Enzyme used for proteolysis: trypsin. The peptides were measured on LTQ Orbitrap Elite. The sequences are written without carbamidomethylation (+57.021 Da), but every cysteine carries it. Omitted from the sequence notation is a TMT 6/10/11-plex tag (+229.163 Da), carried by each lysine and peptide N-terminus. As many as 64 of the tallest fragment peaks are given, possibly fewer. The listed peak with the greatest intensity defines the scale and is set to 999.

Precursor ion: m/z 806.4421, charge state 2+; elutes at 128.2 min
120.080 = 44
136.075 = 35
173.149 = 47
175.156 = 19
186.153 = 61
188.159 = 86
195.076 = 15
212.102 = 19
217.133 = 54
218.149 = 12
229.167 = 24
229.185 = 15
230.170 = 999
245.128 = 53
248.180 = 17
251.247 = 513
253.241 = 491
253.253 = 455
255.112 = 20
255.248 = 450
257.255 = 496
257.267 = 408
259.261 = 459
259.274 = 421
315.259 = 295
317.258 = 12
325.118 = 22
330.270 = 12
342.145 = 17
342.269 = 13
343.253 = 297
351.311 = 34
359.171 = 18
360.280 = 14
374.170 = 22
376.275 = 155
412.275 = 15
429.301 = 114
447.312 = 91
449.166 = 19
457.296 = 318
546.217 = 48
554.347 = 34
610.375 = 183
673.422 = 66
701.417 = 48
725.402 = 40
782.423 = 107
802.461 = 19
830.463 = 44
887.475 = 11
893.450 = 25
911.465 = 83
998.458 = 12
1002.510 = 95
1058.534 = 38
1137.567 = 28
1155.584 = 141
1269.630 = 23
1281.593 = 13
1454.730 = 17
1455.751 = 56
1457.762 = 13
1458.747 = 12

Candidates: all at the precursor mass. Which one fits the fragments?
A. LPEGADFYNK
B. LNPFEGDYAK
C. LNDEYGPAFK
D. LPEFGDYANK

Answer: B (LNPFEGDYAK).

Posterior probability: 99%
Labelled peaks:
| m/z | ion |
|---|---|
| 120.080 | Imm-F |
| 136.075 | Imm-Y |
| 230.170 | intact tag |
| 315.259 | a1 |
| 343.253 | b1 |
| 359.171 | internal-NPF |
| 374.170 | internal-PFE |
| 376.275 | y1 |
| 429.301 | a2 |
| 447.312 | y2 |
| 449.166 | internal-FEGD |
| 457.296 | b2 |
| 546.217 | internal-PFEGD |
| 554.347 | b3 |
| 610.375 | y3 |
| 673.422 | a4 |
| 701.417 | b4 |
| 725.402 | y4 |
| 782.423 | y5 |
| 802.461 | a5 |
| 830.463 | b5 |
| 887.475 | b6 |
| 893.450 | y6-18 |
| 911.465 | y6 |
| 1002.510 | b7 |
| 1058.534 | y7 |
| 1137.567 | y8-18 |
| 1155.584 | y8 |
| 1269.630 | y9 |